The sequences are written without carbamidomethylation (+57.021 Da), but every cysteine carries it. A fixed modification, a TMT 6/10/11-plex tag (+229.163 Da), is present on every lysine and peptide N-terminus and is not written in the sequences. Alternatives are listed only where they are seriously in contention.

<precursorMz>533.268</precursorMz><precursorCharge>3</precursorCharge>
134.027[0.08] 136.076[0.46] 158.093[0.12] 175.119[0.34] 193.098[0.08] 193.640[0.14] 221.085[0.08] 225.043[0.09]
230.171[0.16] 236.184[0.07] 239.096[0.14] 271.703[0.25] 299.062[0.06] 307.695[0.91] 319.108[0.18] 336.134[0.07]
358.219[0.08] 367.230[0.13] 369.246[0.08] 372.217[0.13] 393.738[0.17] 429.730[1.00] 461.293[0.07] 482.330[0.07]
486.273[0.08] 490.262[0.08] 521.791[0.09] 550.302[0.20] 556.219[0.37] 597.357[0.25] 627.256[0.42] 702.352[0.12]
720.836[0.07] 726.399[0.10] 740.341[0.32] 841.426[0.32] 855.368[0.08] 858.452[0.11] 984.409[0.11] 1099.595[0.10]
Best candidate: unknown

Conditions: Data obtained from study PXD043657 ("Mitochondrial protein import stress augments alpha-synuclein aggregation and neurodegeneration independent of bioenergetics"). Taxonomy: Mus musculus. The sample: material: spinal cord, Triton X-100 insoluble fraction; extract: 0.5% Triton X-100 insoluble fraction. The protease used was trypsin. Spectra were acquired on Orbitrap Fusion Lumos.